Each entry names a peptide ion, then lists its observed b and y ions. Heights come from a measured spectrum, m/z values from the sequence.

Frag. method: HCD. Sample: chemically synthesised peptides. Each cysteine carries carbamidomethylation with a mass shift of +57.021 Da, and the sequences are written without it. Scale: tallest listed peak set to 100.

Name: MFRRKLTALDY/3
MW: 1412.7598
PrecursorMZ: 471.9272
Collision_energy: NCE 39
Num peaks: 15
182.081 100 y1+
296.163 1 b4++
297.108 17 y2+
360.210 8 b5++
416.752 2 b6++
435.217 3 b3+
467.276 17 b7++
502.795 35 b8++
559.337 14 b9++
591.318 6 b4+
616.850 42 b10++
719.413 1 b5+
832.497 1 b6+
933.545 1 b7+
1004.582 2 b8+

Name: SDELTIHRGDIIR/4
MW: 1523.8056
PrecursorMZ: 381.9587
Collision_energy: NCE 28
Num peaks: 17
175.119 21 y1+
203.066 12 b2+
287.171 20 y5++
288.203 2 y2+
289.503 8 y7+++
327.198 4 y8+++
360.881 9 y9+++
365.222 12 y6++
398.575 6 y10+++
401.287 10 y3+
433.751 65 y7++
479.932 5 y12+++
490.293 41 y8++
540.817 100 y9++
573.336 24 y5+
597.359 48 y10++
661.881 2 y11++

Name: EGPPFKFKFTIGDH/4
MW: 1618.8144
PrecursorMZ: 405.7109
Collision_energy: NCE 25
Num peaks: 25
156.077 27 y1+
164.566 1 y3++
187.071 1 b2+
221.108 2 y4++
271.104 5 y2+
271.632 1 y5++
328.125 79 y3+
345.166 1 y6++
364.866 3 y9+++
409.214 2 y7++
413.889 26 y10+++
431.573 2 b11+++
441.209 13 y4+
446.240 100 y11+++
478.591 34 y12+++
482.748 10 y8++
497.598 10 y13+++
542.257 6 y5+
546.795 7 y9++
590.313 2 b10++
620.330 6 y10++
668.856 10 y11++
689.325 4 y6+
817.420 1 y7+
964.489 1 y8+

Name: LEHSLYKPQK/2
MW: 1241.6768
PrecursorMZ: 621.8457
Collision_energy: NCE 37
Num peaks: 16
147.113 12 y1+
243.134 5 b2+
275.171 9 y2+
372.224 100 y3+
380.193 28 b3+
467.225 14 b4+
500.319 18 y4+
500.782 34 y8++
565.304 3 y9++
580.309 7 b5+
663.382 14 y5+
743.372 6 b6+
776.466 14 y6+
863.499 38 y7+
871.467 1 b7+
1000.557 7 y8+

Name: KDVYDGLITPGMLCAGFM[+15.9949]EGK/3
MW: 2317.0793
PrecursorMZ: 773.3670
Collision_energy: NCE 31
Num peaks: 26
147.113 29 y1+
204.134 22 y2+
244.129 10 b2+
333.177 9 y3+
343.198 12 b3+
458.189 13 y8++
480.212 24 y4+
503.266 18 b9++
514.731 7 y9++
627.281 13 y5+
657.288 85 y12++
678.309 18 b6+
684.302 59 y6+
707.812 23 y13++
755.339 84 y7+
791.393 100 b7+
904.477 64 b8+
915.370 87 y8+
1005.525 63 b9+
1028.454 50 y9+
1159.599 29 b11+
1216.516 18 y11+
1290.640 28 b12+
1313.569 39 y12+
1403.724 10 b13+
1414.616 7 y13+

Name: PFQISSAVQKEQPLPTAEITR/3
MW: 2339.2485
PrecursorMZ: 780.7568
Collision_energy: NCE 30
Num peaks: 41
175.119 7 y1+
245.128 45 b2+
276.167 3 y2+
373.187 100 b3+
389.251 4 y3+
394.219 18 y7++
486.271 17 b4+
499.287 2 y9++
518.293 3 y4+
573.303 7 b5+
589.330 5 y5+
608.322 5 b11++
660.335 3 b6+
672.351 7 b12++
690.378 6 y6+
691.886 7 y12++
720.878 2 b13++
731.372 9 b7+
755.915 3 y13++
777.420 2 b14++
787.431 86 y7+
805.449 7 y14++
830.441 5 b8+
840.968 3 y15++
876.470 2 b16++
884.484 5 y16++
900.515 6 y8+
928.000 15 y17++
958.499 4 b9+
976.510 5 b18++
984.542 8 y18++
997.568 63 y9+
1048.571 6 y19++
1083.576 2 b20++
1122.105 2 y20++
1125.626 12 y10+
1215.637 2 b11+
1254.669 13 y11+
1343.695 3 b12+
1382.764 5 y12+
1510.822 2 y13+

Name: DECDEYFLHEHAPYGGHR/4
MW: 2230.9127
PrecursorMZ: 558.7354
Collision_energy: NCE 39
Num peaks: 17
156.593 3 y2++
175.119 83 y1+
245.077 41 b2+
295.146 10 y5++
343.672 42 y6++
405.107 23 b3+
426.221 63 y4+
474.234 6 y12+++
580.771 18 y10++
589.284 54 y5+
637.313 18 y11++
686.337 100 y6+
710.847 7 y12++
757.374 33 y7+
792.379 9 y13++
894.433 21 y8+
1023.476 15 y9+

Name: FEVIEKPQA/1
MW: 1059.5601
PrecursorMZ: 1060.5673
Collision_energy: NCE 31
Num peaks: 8
277.118 59 b2+
315.166 31 y3+
376.187 100 b3+
443.261 28 y4+
489.271 23 b4+
572.304 12 y5+
618.313 19 b5+
746.408 6 b6+

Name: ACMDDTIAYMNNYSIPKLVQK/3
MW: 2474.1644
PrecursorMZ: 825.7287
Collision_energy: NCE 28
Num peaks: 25
147.113 12 y1+
232.075 100 b2+
275.171 18 y2+
363.116 8 b3+
374.240 14 y3+
478.142 6 b4+
487.324 10 y4+
593.169 7 b5+
652.372 11 y11++
694.217 8 b6+
712.472 92 y6+
717.892 12 y12++
799.424 38 y13++
834.943 65 y14++
891.485 27 y15++
912.588 26 y8+
942.008 19 y16++
999.522 12 y17++
1057.035 35 y18++
1075.651 10 y9+
1122.556 42 y19++
1189.694 9 y10+
1303.737 15 y11+
1434.777 11 y12+
1668.878 10 y14+

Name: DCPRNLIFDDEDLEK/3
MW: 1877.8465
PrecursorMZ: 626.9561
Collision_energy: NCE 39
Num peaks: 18
147.113 36 y1+
265.113 2 b4++
276.065 24 b2+
276.155 26 y2+
322.134 10 b5++
378.677 6 b6++
389.239 26 y3+
504.266 20 y4+
529.219 17 b4+
633.309 18 y5+
643.262 100 b5+
748.336 21 y6+
756.346 80 b6+
802.402 6 y13++
863.363 28 y7+
869.430 20 b7+
1010.431 29 y8+
1016.498 2 b8+

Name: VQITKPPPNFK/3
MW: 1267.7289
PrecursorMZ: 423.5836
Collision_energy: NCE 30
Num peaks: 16
147.113 7 y1+
228.134 25 b2+
294.181 6 y2+
301.668 4 y5++
341.218 2 b3+
350.195 19 y6++
408.224 3 y3+
414.242 12 y7++
442.266 1 b4+
464.766 1 y8++
505.277 20 y4+
521.308 4 y9++
602.330 42 y5+
699.382 100 y6+
827.477 7 y7+
928.525 7 y8+

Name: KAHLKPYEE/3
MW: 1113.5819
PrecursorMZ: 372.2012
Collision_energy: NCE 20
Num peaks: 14
148.060 100 y1+
169.103 4 b3++
200.139 3 b2+
289.692 3 b5++
337.198 16 b3+
389.703 3 y6++
419.750 15 b7++
450.282 15 b4+
484.272 66 b8++
493.751 3 y8++
537.219 8 y4+
578.377 3 b5+
665.314 4 y5+
778.398 3 y6+

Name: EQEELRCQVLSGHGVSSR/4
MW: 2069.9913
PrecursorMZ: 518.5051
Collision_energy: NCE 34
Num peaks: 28
175.119 11 y1+
258.108 7 b2+
262.151 2 y2+
321.670 51 y6++
349.183 15 y3+
350.180 22 y7++
387.151 1 b3+
393.696 45 y8++
448.251 16 y4+
450.238 44 y9++
481.581 37 y13+++
499.773 12 y10++
505.273 100 y5+
519.276 85 y14+++
562.290 32 y15+++
563.802 2 y11++
605.304 55 y16+++
642.332 31 y6+
643.817 5 y12++
647.990 2 y17+++
699.353 24 y7+
721.868 3 y13++
778.410 3 y14++
786.385 62 y8+
899.469 21 y9+
907.452 1 y16++
998.538 2 y10+
1172.536 6 b9+